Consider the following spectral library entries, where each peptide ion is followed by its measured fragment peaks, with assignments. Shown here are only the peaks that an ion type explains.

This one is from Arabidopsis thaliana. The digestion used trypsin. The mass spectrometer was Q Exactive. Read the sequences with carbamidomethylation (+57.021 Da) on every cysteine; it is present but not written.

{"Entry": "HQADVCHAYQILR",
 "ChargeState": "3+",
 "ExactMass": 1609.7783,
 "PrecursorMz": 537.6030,
 "peaks": {"133.044": [17.4, "immonium C(cam)"], "136.076": [80.9, "immonium Y"], "175.120": [57.7, "y1"], "249.098": [21.9, "b2-NH3"], "266.126": [34.2, "b2"], "424.679": [31.1, "b7^2"], "450.758": [21.0, "y7^2"], "452.191": [25.7, "b4"], "529.354": [22.8, "y4"], "551.260": [23.0, "b5"], "673.344": [28.8, "y11^2"], "692.414": [91.9, "y5"], "711.290": [48.5, "b6"], "728.858": [20.1, "y12-NH3^2"], "763.452": [100.0, "y6"], "900.509": [51.1, "y7"], "1060.543": [17.7, "y8"]}}
Estimated confidence: confident

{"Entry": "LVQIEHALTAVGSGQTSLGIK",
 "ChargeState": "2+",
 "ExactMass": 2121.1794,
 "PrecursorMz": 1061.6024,
 "peaks": {"147.113": [9.9, "y1"], "185.166": [18.2, "a2"], "317.219": [37.5, "y3"], "341.220": [83.8, "b3"], "371.193": [7.4, "internal-QIE"], "430.305": [18.1, "y4"], "451.228": [8.7, "internal-IEHA"], "454.305": [8.1, "b4"], "517.335": [18.8, "y5"], "583.341": [19.2, "b5"], "618.382": [10.4, "y6"], "692.406": [23.9, "a6"], "720.410": [41.2, "b6"], "763.446": [17.6, "a7"], "770.426": [8.6, "y16^2"], "770.932": [9.4, "y16^2 isotope"], "791.443": [80.2, "b7"], "803.450": [22.2, "y8"], "904.528": [49.2, "b8"], "947.003": [7.6, "y19-NH3^2"], "947.518": [100.0, "y10"], "955.514": [10.4, "y19^2"], "987.554": [19.6, "b9-H2O"], "1005.570": [20.3, "b9"], "1046.586": [46.5, "y11"], "1058.606": [20.0, "b10-H2O"], "1076.611": [19.9, "b10"], "1117.631": [42.7, "y12"], "1175.681": [47.0, "b11"], "1218.677": [57.6, "y13"], "1331.758": [67.6, "y14"], "1402.805": [54.0, "y15"], "1539.849": [29.0, "y16"], "1540.843": [34.2, "y16 isotope"], "1668.878": [22.0, "y17"]}}
Estimated confidence: confident